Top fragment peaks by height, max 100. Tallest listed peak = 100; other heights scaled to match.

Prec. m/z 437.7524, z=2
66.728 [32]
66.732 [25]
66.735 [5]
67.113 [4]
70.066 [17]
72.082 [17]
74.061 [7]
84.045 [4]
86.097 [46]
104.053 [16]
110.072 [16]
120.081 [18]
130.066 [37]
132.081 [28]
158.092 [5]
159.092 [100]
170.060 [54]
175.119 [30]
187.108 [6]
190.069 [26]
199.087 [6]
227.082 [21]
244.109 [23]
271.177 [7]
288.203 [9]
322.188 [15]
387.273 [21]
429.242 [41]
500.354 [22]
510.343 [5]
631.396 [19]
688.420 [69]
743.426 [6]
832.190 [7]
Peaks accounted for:
y1+	175.12
y2+	288.20
y3+	387.27
y4+	500.35
y5+	631.40
y6+	688.42
b2+	244.11
y1-NH3+	158.09
y2-NH3+	271.18
precursor-NH3++	429.24
immonium V	72.08
immonium L/I	86.10
immonium M	104.05
immonium W	159.09
Candidates, best first: {"WGMLVLR": "secure, 99%"}
Modifications: none
Monoisotopic mass: 873.4895 Da
Precursor error: +0.9 ppm
Intensity explained: 55%
Bonds covered: 6 of 6
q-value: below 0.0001
Protein match: Transcriptional regulator, HxlR family (Pden_4293, A1BA13)
Neutral mass: 873.490 Da
Order taken from the database: none

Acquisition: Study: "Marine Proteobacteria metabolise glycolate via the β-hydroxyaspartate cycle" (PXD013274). Sample origin: Paracoccus denitrificans PD1222. The sample: strain: PD1222; material: cells; time: mid-exponential phase; extract: SDS lysate, tryptic peptides (SP3). Protein cleavage by trypsin. Mass spectrometer: Q Exactive.